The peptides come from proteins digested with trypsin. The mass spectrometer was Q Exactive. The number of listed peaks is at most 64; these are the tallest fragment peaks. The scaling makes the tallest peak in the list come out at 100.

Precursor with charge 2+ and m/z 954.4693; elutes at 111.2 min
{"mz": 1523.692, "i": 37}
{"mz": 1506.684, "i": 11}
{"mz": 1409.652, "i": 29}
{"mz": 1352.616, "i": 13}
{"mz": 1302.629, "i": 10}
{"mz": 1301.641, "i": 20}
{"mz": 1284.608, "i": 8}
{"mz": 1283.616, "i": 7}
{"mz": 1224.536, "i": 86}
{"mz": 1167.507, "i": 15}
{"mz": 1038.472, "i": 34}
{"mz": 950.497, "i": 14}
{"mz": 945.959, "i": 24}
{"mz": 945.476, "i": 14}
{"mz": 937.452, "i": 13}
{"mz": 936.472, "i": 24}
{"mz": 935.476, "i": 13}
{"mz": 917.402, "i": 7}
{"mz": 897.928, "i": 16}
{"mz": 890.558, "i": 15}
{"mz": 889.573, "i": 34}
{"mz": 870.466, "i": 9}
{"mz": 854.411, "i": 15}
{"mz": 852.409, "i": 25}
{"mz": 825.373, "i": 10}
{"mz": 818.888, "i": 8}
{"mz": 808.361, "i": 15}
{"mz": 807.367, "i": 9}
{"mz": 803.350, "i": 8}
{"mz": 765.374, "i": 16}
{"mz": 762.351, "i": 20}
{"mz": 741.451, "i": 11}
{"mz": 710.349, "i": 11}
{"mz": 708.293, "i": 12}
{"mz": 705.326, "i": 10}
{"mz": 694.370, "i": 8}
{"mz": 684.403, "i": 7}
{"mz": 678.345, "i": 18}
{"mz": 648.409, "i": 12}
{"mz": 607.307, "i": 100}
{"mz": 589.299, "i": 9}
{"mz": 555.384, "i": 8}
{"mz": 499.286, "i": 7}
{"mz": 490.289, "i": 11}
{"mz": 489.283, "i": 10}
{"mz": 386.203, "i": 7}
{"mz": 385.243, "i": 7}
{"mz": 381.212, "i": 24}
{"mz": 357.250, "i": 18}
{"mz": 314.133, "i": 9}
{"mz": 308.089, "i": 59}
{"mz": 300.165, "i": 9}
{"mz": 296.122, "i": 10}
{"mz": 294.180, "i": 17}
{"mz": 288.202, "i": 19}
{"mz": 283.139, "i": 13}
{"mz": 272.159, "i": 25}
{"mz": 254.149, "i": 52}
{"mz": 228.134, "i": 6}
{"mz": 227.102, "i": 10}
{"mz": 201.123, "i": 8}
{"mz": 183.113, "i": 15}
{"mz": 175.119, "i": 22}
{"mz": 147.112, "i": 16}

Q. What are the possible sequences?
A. ISAINGKGEGESSAPESFK
Match confidence: 0.99

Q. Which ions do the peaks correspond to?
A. y1 (147.11), b2-H2O (183.11), b2 (201.12), int. PE (227.10), int. IN (228.13), b3-H2O (254.15), b3 (272.16), y2 (294.18), int. PES-H2O (296.12), int. NGK (300.17), int. PES (314.13), a4 (357.25), y3 (381.21), b4 (385.24), int. SAIN (386.20), b5 (499.29), y5-H2O (589.30), y5 (607.31), y6 (678.35), b7 (684.40), y14 2+ (705.33), y15 2+ (762.35), y7 (765.37), y16 2+ (818.89), y8 (852.41), y17 2+ (854.41), b9 (870.47), y18 2+ (897.93), precursor-NH3 2+ (945.96), y10 (1038.47), y11 (1167.51), y12 (1224.54), b14-H2O (1283.62), b14-NH3 (1284.61), b14 (1301.64), y14 (1409.65), y15 (1523.69)

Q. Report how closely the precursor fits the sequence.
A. Taking 954.4709 as the calculated m/z, the error equals -1.7 ppm.

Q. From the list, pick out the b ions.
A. b2, b3, b4, b5, b7, b9 and b14.

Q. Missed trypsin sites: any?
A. 1; cleavage was missed after K7.

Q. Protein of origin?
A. Neural cell adhesion molecule 1a isoform X1 (ncam1a, A0AB32TEP5), residues 577 to 595.